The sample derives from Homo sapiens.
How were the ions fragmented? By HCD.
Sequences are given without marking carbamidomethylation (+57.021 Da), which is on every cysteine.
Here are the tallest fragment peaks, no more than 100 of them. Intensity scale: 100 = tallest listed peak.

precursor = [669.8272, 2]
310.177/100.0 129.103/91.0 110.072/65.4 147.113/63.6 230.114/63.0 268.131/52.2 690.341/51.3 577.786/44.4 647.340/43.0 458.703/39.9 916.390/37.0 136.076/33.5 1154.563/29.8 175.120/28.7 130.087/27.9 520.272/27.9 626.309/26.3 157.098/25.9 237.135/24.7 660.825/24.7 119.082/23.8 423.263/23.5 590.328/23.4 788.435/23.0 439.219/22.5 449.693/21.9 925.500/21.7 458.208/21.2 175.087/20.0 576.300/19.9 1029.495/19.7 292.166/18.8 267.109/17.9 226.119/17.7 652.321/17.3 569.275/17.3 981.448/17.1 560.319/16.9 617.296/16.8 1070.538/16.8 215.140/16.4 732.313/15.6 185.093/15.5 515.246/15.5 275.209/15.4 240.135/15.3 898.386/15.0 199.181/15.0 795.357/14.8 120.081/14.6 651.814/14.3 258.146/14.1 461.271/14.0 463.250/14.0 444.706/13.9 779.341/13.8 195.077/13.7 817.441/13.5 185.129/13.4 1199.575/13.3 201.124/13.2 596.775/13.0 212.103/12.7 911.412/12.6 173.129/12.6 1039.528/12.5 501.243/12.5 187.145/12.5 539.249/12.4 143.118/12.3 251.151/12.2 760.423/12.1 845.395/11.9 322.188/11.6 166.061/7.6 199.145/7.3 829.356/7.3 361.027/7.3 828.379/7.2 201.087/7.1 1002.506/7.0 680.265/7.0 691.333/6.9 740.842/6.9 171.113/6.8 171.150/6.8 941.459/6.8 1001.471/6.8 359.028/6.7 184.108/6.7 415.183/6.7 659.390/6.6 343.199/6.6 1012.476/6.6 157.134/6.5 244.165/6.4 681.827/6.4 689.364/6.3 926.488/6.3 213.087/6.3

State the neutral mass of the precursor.
Neutral mass = 2 × (m/z − 1.00728) = 1337.640 Da.

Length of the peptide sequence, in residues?
Its length is 11 residues.

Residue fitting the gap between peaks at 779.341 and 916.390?
Here the gap is 137.049, a match for histidine (H) with its residue mass of 137.059.

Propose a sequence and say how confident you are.
SPN[+0.9840]NHEVHIYK
How sure: 95%

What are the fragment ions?
ion	m/z
imm. H	110.072
y1-H2O	129.103
y1-NH3	130.087
imm. Y	136.076
y1	147.113
a2	157.098
b2	185.093
internal PN[+0.9840]	213.087
internal VH	237.135
internal HI	251.151
b5-H2O^2	267.109
y2-H2O	292.166
y2	310.177
y3	423.263
b8-H2O^2	449.693
b8^2	458.703
y7^2	463.250
b9^2	515.246
y8^2	520.272
y4	560.319
y9-NH3^2	569.275
y9^2	577.786
b10^2	596.775
y10-H2O^2	617.296
y10^2	626.309
y5	659.390
precursor-H2O^2	660.825
b6	680.265
b7	779.341
y6	788.435
b8-H2O	898.386
b8	916.390
y7	925.500
b9	1029.495
y8	1039.528
y9	1154.563

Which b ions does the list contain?
b2, b6, b7, b8, b9 and b10.